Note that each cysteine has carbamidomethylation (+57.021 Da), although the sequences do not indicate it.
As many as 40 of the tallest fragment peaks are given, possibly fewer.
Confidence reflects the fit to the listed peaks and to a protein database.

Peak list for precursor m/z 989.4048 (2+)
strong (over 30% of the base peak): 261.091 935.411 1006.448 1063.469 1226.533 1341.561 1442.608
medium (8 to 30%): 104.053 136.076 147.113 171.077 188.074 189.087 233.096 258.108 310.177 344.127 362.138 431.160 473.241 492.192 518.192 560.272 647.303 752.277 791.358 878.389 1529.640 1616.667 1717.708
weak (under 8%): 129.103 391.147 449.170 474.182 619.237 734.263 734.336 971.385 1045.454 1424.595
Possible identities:
1. METSSTN(deam)YGAGSGSSSYYK, high, 99%
Cleavages seen: 17 of 18
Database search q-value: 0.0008
Observed mass: 1976.795 Da
Peak assignments:
mz,ion
147.113,y1
310.177,y2
473.241,y3
560.272,y4
647.303,y5
734.336,y6
791.358,y7
878.389,y8
935.411,y9
1006.448,y10
1063.469,y11
1226.533,y12
1341.561,y13
1442.608,y14
1529.640,y15
1616.667,y16
1717.708,y17
261.091,b2
362.138,b3
449.170,b4
752.277,b7
129.103,y1-H2O
1045.454,y11-H2O
1424.595,y14-H2O
344.127,b3-H2O
431.160,b4-H2O
518.192,b5-H2O
619.237,b6-H2O
734.263,b7-H2O
233.096,a2
171.077,TS-H2O internal
189.087,TS internal
391.147,SSTN(deam) internal
104.053,M immonium
136.076,Y immonium

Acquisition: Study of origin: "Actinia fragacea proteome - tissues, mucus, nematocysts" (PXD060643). The biological material was derived from Actinia fragacea. Recorded for this sample: extract: SDT buffer protein extract, trypsin digest. enzyme=trypsin. Fragmentation was carried out by HCD, with Q Exactive HF as the instrument.